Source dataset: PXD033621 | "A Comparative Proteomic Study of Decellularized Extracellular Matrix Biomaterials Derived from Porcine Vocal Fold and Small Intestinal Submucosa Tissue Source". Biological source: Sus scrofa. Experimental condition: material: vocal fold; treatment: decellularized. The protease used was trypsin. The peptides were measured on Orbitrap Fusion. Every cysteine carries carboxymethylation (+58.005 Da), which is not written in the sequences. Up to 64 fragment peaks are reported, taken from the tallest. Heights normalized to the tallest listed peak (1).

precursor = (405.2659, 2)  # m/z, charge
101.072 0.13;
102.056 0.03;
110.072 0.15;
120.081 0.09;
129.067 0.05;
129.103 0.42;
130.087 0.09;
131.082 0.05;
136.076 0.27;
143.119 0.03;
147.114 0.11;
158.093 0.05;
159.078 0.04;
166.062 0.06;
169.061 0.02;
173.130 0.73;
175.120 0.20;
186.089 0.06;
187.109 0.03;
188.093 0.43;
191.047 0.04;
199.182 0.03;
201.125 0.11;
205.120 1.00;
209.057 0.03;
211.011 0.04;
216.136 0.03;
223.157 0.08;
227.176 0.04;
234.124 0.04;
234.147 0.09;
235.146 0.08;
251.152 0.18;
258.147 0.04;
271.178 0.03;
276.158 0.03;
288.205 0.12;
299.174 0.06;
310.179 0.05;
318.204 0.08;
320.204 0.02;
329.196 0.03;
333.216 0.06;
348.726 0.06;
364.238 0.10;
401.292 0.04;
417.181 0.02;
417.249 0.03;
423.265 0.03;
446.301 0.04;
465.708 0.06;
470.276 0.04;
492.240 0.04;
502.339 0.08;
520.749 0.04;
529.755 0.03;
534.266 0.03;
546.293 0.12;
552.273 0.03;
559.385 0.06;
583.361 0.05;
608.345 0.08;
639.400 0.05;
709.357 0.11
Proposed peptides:
#1 LHIIVSK: near certain, 99%
Molecular formula: C38H68N10O9
Calculated mass: 808.5171 Da
Intensity explained: 23%
Backbone bonds with an ion: 6 of 6
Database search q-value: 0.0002
Order not fixed by the main ion series: none
What each peak is: y1-H2O+ = 129.103, b2+ = 251.152, imm. H = 110.072, y1+ = 147.114, b3+ = 364.238, y2+ = 234.147, y1-NH3+ = 130.087, a2+ = 223.157, y6++ = 348.726, y3+ = 333.216, y5+ = 559.385, y4+ = 446.301, y2-H2O+ = 216.136